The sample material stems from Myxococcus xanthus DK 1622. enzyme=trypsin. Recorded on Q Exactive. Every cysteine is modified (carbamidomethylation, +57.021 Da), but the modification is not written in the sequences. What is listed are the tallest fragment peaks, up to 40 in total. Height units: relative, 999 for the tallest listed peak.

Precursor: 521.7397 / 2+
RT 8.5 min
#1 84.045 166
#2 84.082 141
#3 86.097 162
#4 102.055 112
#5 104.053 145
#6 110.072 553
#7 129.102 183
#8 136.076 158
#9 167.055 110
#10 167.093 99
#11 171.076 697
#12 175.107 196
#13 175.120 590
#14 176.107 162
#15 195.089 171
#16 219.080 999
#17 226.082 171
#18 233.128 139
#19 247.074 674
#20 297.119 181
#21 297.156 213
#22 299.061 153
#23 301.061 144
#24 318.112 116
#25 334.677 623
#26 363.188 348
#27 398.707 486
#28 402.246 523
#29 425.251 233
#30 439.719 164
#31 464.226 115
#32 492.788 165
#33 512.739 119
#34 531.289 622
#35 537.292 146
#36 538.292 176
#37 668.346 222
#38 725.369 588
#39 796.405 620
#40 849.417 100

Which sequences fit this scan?
#1 DMAGHEGAVR: 99%

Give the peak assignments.
  175.120 y_1
  402.246 y_4
  531.289 y_5
  668.346 y_6
  334.677 y_6^2+
  725.369 y_7
  363.188 y_7^2+
  796.405 y_8
  398.707 y_8^2+
  464.226 y_9^2+
  247.074 b_2
  318.112 b_3
  219.080 a_2
  512.739 parent-H2O^2+
  167.093 int(GH-CO)
  195.089 int(GH)
  84.045 immonium E-H2O
  102.055 immonium E
  104.053 immonium M
  110.072 immonium H

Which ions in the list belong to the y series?
y1, y4, y5, y6, y7, y8 and y9.

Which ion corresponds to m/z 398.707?
What appears at m/z 398.707 is y_8^2+, namely the last 8 residues (AGHEGAVR), charge 2+.